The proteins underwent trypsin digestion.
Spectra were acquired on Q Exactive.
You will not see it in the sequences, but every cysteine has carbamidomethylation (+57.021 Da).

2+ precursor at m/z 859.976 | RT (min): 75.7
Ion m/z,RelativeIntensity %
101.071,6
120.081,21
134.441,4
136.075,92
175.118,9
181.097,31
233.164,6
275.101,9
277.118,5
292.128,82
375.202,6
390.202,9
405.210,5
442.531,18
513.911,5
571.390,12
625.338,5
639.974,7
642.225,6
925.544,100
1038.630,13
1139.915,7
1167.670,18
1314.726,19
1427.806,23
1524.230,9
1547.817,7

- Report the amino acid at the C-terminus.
  R (arginine).

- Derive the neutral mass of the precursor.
  Multiplying (m/z − 1.00728) by 2 gives a neutral mass of 1717.937 Da.

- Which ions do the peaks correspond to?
  - 175.118: y1 +R
- 571.390: y5
- 925.544: y8 +PQE
- 1038.630: y9 +L
- 1167.670: y10 +E
- 1314.726: y11 +F
- 1427.806: y12 +I
- 292.128: b2 +YQ
- 405.210: b3 +I
- 275.101: b2-17
- 277.118: int. FE
- 390.202: int. IFE
- 101.071: imm(Q)
- 120.081: imm(F)
- 136.075: imm(Y)

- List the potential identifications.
  - YQIFELPQEGILLR [very high]